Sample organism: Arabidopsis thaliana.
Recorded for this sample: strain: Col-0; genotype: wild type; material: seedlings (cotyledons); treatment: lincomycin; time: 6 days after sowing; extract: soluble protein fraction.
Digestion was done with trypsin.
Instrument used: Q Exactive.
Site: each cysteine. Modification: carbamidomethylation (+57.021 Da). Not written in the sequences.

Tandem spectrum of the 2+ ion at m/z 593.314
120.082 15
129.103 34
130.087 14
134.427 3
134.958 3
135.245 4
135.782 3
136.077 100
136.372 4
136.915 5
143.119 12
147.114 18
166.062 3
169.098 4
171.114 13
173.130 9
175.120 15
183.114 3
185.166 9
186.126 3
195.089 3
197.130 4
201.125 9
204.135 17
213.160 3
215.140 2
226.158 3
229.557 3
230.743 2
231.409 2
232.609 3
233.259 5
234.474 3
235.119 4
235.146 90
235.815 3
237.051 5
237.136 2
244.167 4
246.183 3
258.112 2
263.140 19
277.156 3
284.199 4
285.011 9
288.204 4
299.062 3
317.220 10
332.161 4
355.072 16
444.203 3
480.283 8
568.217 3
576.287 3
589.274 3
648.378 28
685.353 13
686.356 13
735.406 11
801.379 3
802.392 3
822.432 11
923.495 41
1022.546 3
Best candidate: YVTSSPAYLGK
ID confidence: 99%
Modifications: none
Molecular formula: C55H84N12O17
Monoisotopic mass: 1184.6077 Da
Explained intensity: 70%
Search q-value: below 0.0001
Interpreted peaks: y1-H2O = 129.10 | y1-NH3 = 130.09 | immonium Y = 136.08 | internal LG-CO = 143.12 | y1 = 147.11 | internal PA = 169.10 | internal LG = 171.11 | internal VT-CO = 173.13 | internal VT-H2O = 183.11 | y2-H2O = 186.13 | internal VT = 201.13 | y2 = 204.14 | a2 = 235.15 | b2 = 263.14 | internal YL = 277.16 | y3 = 317.22 | internal PAY = 332.16 | y4 = 480.28 | y6 = 648.38 | y7 = 735.41 | y8 = 822.43 | y9 = 923.50 | y10 = 1022.55